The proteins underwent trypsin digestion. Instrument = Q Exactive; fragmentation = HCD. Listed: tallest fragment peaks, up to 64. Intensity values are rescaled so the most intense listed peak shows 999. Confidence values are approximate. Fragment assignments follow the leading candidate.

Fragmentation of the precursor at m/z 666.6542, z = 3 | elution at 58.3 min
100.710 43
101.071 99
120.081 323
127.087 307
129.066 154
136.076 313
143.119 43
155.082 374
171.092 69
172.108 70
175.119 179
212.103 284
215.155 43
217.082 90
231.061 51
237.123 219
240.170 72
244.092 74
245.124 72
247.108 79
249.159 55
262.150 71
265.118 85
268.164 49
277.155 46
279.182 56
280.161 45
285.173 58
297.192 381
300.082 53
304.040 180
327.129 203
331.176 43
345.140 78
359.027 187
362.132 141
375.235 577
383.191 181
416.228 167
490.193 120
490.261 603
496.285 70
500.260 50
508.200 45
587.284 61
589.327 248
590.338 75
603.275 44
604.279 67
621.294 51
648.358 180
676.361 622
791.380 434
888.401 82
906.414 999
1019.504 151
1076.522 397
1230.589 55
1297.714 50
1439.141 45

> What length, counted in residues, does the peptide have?
Residue count: 19.

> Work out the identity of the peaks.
{"y1": 175.12, "y2": 262.15, "y3": 375.24, "y4": 490.26, "y5": 589.33, "y6": 676.36, "y7": 791.38, "y8": 906.41, "y9": 1019.50, "y10": 1076.52, "y11(2+)": 587.28, "y12": 1230.59, "b2": 129.07, "b3": 244.09, "b4": 345.14, "b5": 508.20, "b6": 621.29, "y2-17": 245.12, "y4-17(2+)": 237.12, "y8-18": 888.40, "b4-18": 327.13, "b5-18": 490.19, "b6-18": 603.28, "a2": 101.07, "internal-GP-28": 127.09, "internal-GP": 155.08, "internal-GPG": 212.10, "internal-DT": 217.08, "internal-DD": 231.06, "internal-TY-18": 247.11, "internal-YL-28": 249.16, "internal-TY": 265.12, "internal-PGI": 268.16, "internal-YL": 277.16, "internal-PGID": 383.19, "imm(F)": 120.08, "imm(Y)": 136.08}

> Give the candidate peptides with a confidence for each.
GADTYLFGPGIDDSVDLSR [99%]

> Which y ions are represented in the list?
y1, y2, y3, y4, y5, y6, y7, y8, y9, y10, y11 and y12.

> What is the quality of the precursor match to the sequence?
Compared with the calculated m/z (666.6532), the error amounts to +1.5 ppm.